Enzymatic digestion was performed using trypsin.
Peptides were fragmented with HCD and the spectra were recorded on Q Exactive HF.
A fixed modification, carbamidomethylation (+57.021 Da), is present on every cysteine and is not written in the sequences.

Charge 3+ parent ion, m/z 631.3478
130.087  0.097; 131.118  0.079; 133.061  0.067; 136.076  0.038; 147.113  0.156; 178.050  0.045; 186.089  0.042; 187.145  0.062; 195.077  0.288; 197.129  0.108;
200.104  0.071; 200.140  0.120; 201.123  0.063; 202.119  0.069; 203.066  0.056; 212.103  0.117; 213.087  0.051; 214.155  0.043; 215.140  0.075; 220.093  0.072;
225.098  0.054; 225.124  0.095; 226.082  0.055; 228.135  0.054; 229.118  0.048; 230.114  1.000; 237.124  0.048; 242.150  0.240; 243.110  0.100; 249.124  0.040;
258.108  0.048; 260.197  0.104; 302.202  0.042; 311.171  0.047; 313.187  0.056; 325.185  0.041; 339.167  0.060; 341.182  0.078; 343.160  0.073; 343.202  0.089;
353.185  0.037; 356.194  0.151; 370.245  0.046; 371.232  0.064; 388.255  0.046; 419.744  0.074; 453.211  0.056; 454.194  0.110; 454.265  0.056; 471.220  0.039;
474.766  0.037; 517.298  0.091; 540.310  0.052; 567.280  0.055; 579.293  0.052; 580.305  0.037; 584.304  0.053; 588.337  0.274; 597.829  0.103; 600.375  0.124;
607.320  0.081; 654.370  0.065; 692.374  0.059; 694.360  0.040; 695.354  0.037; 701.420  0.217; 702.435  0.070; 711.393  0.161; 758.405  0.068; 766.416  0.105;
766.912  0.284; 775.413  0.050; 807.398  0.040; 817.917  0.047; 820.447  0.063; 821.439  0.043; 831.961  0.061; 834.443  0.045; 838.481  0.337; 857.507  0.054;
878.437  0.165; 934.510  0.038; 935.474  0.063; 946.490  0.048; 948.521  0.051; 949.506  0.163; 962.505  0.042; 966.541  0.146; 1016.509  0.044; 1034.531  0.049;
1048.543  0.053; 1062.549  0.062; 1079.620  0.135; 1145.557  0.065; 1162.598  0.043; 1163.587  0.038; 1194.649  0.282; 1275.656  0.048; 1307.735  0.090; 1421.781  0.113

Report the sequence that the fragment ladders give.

Precursor m/z = 631.3478, charge = 3+, neutral mass = 1891.022 Da.

y series, reading in from the C-terminus, initial value water plus a proton (19.018):
y1 147.113: +128.095 = K
y2 260.197: +113.084 = L/I
y3 388.255: +128.058 = Q
y4 517.298: +129.043 = E
y5 588.337: +71.039 = A
y6 701.420: +113.083 = L/I
y7 838.481: +137.061 = H
y8 966.541: +128.060 = Q
y9 1079.620: +113.079 = L/I
y10 1194.649: +115.029 = D
y11 1307.735: +113.086 = L/I
y12 1421.781: +114.046 = N
MH+ exceeds the last y ion by 470.25, corresponding to residues left unassigned

b series (read from the N-terminus; start 1.007, a proton):
b2 230.114: +229.107 = possibly Q + T
b3 343.202: +113.088 = L/I

Across the two ladders, b 343.202 to the complement of y 1421.781: 128.05 = Q

Partial sequence: <229.107>LQNLDLQHLAEQLK. L = Leu or Ile.

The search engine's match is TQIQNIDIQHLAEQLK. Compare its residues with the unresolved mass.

229.107 = TQ (calculated 229.106)
Peptide mass: 1891.016 Da (calculated).

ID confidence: near certain
Assigned peaks: 147.113 (y1) | 260.197 (y2) | 388.255 (y3) | 517.298 (y4) | 588.337 (y5) | 701.420 (y6) | 838.481 (y7) | 419.744 (y7 2+) | 966.541 (y8) | 1079.620 (y9) | 540.310 (y9 2+) | 1194.649 (y10) | 597.829 (y10 2+) | 1307.735 (y11) | 654.370 (y11 2+) | 1421.781 (y12) | 711.393 (y12 2+) | 775.413 (y13 2+) | 831.961 (y14 2+) | 230.114 (b2) | 343.202 (b3) | 130.087 (y1-NH3) | 370.245 (y3-H2O) | 371.232 (y3-NH3) | 948.521 (y8-H2O) | 949.506 (y8-NH3) | 474.766 (y8-H2O 2+) | 766.416 (y13-H2O 2+) | 766.912 (y13-NH3 2+) | 212.103 (b2-H2O) | 213.087 (b2-NH3) | 325.185 (b3-H2O) | 202.119 (a2) | 200.140 (int(NI-CO)) | 201.123 (int(ID-CO)) | 214.155 (int(QI-CO)) | 228.135 (int(NI)) | 229.118 (int(ID)) | 242.150 (int(QI)) | 243.110 (int(QN)) | 258.108 (int(EQ)) | 343.160 (int(NID)) | 356.194 (int(IQN)) | 471.220 (int(QNID))